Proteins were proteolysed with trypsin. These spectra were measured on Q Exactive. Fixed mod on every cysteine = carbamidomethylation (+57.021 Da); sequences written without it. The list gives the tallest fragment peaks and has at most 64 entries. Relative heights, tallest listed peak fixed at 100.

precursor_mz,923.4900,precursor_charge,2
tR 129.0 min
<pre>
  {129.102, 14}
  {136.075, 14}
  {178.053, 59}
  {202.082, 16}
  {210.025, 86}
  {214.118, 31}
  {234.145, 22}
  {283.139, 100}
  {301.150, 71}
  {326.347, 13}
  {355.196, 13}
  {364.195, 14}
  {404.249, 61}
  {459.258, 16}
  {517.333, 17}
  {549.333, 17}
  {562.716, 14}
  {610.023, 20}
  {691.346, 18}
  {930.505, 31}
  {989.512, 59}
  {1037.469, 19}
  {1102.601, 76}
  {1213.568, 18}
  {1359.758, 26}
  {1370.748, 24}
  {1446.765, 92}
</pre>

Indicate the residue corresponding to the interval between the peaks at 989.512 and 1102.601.
For a gap of 113.089, the match is leucine or isoleucine (L/I), with residue mass 113.084.

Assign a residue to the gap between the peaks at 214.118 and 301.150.
Difference 87.032, in line with serine (S) (residue mass 87.032).

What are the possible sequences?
{"VNSVSSGLLEDDIIAVSK": "99%"}

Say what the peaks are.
{"283.139": "b3-H2O", "1446.765": "y14", "1102.601": "y10", "301.150": "b3", "404.249": "y4", "989.512": "y9", "214.118": "b2", "234.145": "y2", "517.333": "y5", "202.082": "int. NS", "129.102": "y1-H2O"}